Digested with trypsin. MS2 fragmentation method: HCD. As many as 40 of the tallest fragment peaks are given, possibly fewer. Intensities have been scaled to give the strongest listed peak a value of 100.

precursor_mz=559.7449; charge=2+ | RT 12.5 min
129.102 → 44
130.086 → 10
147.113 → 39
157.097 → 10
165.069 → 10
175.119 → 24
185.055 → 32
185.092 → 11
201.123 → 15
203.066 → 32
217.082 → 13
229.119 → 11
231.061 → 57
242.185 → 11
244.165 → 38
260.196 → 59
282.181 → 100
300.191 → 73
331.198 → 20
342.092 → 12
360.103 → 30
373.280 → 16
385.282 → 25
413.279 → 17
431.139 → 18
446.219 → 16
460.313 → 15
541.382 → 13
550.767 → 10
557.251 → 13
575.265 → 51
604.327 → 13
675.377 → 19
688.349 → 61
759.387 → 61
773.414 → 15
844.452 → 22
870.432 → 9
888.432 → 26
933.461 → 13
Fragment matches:
129.102 → y1-H2O
130.086 → y1-NH3
147.113 → y1
157.097 → internal SP-CO
185.092 → internal SP
203.066 → a2
231.061 → b2
244.165 → y2
331.198 → y3
342.092 → b3-H2O
360.103 → b3
431.139 → b4
446.219 → y4
557.251 → y5-H2O
575.265 → y5
688.349 → y6
759.387 → y7
888.432 → y8
Possible sequences:
* DDEAIEDSPK, probability 0.99
Mods: none; Monoisotopic mass: 1117.4775 Da; Matched intensity: 51%; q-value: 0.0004; From protein: PRKC apoptosis WT1 regulator protein (Pawr, A0A2B4RNB5); Residues: 174-183; Measured neutral mass: 1117.475 Da; Residues the ladder does not order: none